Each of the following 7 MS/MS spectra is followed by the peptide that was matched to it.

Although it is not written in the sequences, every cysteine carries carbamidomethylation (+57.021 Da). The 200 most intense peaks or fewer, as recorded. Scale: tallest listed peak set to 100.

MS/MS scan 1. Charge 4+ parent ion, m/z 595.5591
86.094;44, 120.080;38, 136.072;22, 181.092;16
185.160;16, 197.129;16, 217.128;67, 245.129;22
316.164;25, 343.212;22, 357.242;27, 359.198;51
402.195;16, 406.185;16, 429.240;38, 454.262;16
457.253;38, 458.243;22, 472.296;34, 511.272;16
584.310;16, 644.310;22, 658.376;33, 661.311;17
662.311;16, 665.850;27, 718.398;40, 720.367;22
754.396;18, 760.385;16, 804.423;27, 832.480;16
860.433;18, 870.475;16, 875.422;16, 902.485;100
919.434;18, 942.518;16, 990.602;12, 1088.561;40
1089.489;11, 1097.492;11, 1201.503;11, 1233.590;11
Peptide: MIAILTENYGGKWPFWLSPR
Probability correct: 0.90
Annotated peaks: 359.198 -> y(3) +SPR, 472.296 -> y(4) +L, 658.376 -> y(5) +W, 902.485 -> y(7) +PF, 1088.561 -> y(8) +W, 665.850 -> y(11)^2 +GGK, 804.423 -> y(13)^2 +NY, 919.434 -> y(15)^2 +TE, 245.129 -> b(2) +MI, 316.164 -> b(3) +A, 860.433 -> y(14)-NH3^2, 86.094 -> L/I immonium, 120.080 -> F immonium, 136.072 -> Y immonium

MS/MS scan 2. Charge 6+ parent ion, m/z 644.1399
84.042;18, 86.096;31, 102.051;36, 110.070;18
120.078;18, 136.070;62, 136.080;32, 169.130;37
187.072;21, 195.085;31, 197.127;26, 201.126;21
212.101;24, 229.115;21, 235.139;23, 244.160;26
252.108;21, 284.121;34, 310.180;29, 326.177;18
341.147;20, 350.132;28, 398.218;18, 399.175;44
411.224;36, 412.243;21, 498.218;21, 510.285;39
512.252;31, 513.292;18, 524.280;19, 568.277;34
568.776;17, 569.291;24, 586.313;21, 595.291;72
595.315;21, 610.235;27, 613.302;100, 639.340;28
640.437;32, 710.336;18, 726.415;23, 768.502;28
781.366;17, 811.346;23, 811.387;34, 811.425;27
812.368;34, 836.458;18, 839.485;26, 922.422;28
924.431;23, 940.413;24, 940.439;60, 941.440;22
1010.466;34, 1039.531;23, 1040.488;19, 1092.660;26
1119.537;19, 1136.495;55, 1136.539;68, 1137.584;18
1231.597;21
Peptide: GHGFITPADGGPDIFLHISDVEGEYVPVEGDEVTYK
Probability correct: 0.90
Annotated peaks: 310.180 -> y(2) +YK, 411.224 -> y(3) +T, 510.285 -> y(4) +V, 639.340 -> y(5) +E, 811.387 -> y(7) +GD, 940.413 -> y(8) +E, 1136.539 -> y(10) +PV, 195.085 -> b(2) +GH, 252.108 -> b(3) +G, 399.175 -> b(4) +F, 512.252 -> b(5) +I, 613.302 -> b(6) +T, 1010.466 -> b(11), 1231.597 -> b(24)^2, 922.422 -> y(8)-H2O, 1119.537 -> y(10)-NH3, 595.291 -> b(6)-H2O, 212.101 -> internal GGP, 284.121 -> internal PAD, 341.147 -> internal PADG, 350.132 -> internal GEY, 398.218 -> internal FLH, 498.218 -> internal PVEGD, 86.096 -> L/I immonium, 110.070 -> H immonium, 120.078 -> F immonium

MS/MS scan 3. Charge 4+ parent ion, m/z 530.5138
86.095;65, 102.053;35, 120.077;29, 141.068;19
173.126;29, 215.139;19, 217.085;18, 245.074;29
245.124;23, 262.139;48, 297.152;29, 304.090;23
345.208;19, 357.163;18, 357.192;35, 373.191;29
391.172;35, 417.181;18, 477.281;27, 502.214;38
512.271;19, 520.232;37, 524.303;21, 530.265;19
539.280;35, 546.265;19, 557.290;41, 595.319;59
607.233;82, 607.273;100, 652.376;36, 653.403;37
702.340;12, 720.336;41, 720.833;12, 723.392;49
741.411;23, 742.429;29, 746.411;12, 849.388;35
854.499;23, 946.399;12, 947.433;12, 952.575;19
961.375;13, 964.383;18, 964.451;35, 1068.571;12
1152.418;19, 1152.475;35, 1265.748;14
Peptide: SLQDIIAILGMDELSEEDK
Probability correct: 0.90
Annotated peaks: 262.139 -> y(2) +DK, 520.232 -> y(4) +EE, 720.336 -> y(6) +LS, 849.388 -> y(7) +E, 1152.475 -> y(10) +GMD, 557.290 -> b(5), 741.411 -> b(7) +IA, 854.499 -> b(8) +I, 502.214 -> y(4)-H2O, 702.340 -> y(6)-H2O, 946.399 -> y(8)-H2O, 539.280 -> b(5)-H2O, 652.376 -> b(6)-H2O, 723.392 -> b(7)-H2O, 173.126 -> a(2), 417.181 -> internal LGMD, 86.095 -> L/I immonium

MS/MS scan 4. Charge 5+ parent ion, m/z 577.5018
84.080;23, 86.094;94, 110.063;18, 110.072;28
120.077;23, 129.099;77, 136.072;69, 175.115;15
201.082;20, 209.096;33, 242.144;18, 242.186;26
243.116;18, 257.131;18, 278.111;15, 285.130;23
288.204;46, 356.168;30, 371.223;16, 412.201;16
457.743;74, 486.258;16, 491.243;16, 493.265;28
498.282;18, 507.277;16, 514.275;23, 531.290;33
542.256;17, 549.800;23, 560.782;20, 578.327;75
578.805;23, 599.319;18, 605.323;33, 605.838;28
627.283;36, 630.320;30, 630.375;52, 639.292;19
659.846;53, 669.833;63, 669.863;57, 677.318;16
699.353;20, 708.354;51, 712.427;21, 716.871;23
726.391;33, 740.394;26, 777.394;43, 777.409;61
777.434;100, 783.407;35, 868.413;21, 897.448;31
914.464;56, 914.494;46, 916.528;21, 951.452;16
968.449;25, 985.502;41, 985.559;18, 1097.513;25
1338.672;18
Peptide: LKEDLLSHTTAELNYGLAHFVNEIR
Probability correct: 0.99
Annotated peaks: 288.204 -> y(2) +IR, 531.290 -> y(4) +NE, 777.434 -> y(6) +FV, 914.494 -> y(7) +H, 457.743 -> y(7)^2, 493.265 -> y(8)^2 +A, 549.800 -> y(9)^2 +L, 659.846 -> y(11)^2 +YG, 716.871 -> y(12)^2 +N, 242.186 -> b(2) +LK, 371.223 -> b(3) +E, 486.258 -> b(4) +D, 712.427 -> b(6) +LL, 605.323 -> b(11)^2, 1338.672 -> b(12) +E, 726.391 -> b(13)^2 +L, 783.407 -> b(14)^2 +N, 985.502 -> b(18)^2, 897.448 -> y(7)-NH3, 708.354 -> y(12)-NH3^2, 84.080 -> K-NH3 immonium, 86.094 -> L/I immonium, 110.072 -> H immonium

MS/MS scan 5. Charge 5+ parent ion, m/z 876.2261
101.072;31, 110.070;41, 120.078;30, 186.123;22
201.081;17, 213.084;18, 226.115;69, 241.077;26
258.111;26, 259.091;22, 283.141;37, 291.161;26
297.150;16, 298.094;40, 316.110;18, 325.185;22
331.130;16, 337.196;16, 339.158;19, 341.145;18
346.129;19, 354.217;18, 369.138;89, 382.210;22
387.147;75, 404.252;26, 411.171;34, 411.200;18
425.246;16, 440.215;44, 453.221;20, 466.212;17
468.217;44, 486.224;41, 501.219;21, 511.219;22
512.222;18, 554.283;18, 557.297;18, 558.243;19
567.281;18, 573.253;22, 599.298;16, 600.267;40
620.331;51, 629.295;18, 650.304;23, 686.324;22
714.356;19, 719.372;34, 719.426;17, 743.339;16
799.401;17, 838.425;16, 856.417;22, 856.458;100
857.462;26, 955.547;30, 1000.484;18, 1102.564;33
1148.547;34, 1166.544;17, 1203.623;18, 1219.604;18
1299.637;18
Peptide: EEQVISLGPQVAEGENVFGVCHIFASFNDTFVHVTDLSGK
Probability correct: 0.90
Annotated peaks: 291.161 -> y(3) +SGK, 404.252 -> y(4) +L, 620.331 -> y(6) +TD, 1102.564 -> y(10), 1203.623 -> y(11) +T, 1299.637 -> y(23)^2, 259.091 -> b(2) +EE, 387.147 -> b(3) +Q, 486.224 -> b(4) +V, 599.298 -> b(5) +I, 686.324 -> b(6) +S, 799.401 -> b(7) +L, 856.458 -> b(8) +G, 186.123 -> y(2)-H2O, 241.077 -> b(2)-H2O, 369.138 -> b(3)-H2O, 468.217 -> b(4)-H2O, 838.425 -> b(8)-H2O, 283.141 -> internal GPQ, 316.110 -> internal EGE, 325.185 -> internal PQV, 558.243 -> internal CHIF, 101.072 -> Q immonium, 110.070 -> H immonium, 120.078 -> F immonium, 857.462 -> b(8) M+1

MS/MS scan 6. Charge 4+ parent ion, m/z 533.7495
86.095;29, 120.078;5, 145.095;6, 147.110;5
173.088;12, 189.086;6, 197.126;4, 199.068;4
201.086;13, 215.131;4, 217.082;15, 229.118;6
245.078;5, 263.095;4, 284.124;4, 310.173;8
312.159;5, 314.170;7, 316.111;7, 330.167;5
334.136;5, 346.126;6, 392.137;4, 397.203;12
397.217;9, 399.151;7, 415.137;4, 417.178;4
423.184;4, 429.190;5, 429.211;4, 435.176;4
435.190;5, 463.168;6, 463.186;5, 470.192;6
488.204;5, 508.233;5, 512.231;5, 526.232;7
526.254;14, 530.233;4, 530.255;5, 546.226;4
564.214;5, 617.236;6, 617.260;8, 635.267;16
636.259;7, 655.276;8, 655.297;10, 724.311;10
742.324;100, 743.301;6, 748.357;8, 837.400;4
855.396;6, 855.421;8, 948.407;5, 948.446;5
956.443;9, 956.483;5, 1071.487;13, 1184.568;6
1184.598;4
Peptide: TAFDEAIAELDTLSEESYK
Probability correct: 0.99
Annotated peaks: 147.110 -> y(1) +K, 310.173 -> y(2) +Y, 397.203 -> y(3) +S, 526.254 -> y(4) +E, 655.297 -> y(5) +E, 742.324 -> y(6) +S, 855.421 -> y(7) +L, 956.443 -> y(8) +T, 1071.487 -> y(9) +D, 1184.568 -> y(10) +L, 435.190 -> b(4), 635.267 -> b(6) +EA, 748.357 -> b(7) +I, 948.446 -> b(9) +AE, 508.233 -> y(4)-H2O, 724.311 -> y(6)-H2O, 837.400 -> y(7)-H2O, 417.178 -> b(4)-H2O, 546.226 -> b(5)-H2O, 617.260 -> b(6)-H2O, 145.095 -> a(2), 189.086 -> internal DT-CO, 201.086 -> internal EA, 217.082 -> internal DT, 229.118 -> internal LD, 245.078 -> internal DE, 312.159 -> internal LDT-H2O, 314.170 -> internal EAI, 330.167 -> internal LDT, 346.126 -> internal SEE, 463.186 -> internal AFDE, 86.095 -> L/I immonium, 120.078 -> F immonium

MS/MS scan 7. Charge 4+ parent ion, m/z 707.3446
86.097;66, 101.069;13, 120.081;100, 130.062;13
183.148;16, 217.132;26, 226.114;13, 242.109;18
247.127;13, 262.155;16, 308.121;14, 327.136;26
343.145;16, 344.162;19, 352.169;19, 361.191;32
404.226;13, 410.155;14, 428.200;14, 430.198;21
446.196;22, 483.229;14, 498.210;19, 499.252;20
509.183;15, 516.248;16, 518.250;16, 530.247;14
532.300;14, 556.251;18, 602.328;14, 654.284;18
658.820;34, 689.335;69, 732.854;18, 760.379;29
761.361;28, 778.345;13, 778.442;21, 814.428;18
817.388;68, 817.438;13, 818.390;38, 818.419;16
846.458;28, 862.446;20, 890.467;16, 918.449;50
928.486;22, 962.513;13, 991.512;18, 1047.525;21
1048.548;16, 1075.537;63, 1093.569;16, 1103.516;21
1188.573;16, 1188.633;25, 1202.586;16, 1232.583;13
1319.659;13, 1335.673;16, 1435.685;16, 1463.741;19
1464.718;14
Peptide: SGPFGQLFRPDNFIFGQTGAGNNWAK
Probability correct: 0.90
Annotated peaks: 404.226 -> y(3) +WAK, 689.335 -> y(6) +GNN, 760.379 -> y(7) +A, 817.388 -> y(8) +G, 918.449 -> y(9) +T, 1103.516 -> y(11) +GQ, 242.109 -> b(3) +SGP, 446.196 -> b(5) +FG, 1202.586 -> b(11), 658.820 -> b(12)^2 +N, 862.446 -> b(15)^2 +FIF, 1232.583 -> y(12)-H2O, 428.200 -> b(5)-H2O, 556.251 -> b(6)-H2O, 483.229 -> internal RPDN, 86.097 -> L/I immonium, 101.069 -> Q immonium, 120.081 -> F immonium, 818.390 -> y(8) M+1

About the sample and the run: The analysed material came from Homo sapiens. Recorded for this sample: material: induced pluripotent stem cells; strain: 32R1-P32. Digest: trypsin. The measurements were made on TripleTOF 5600.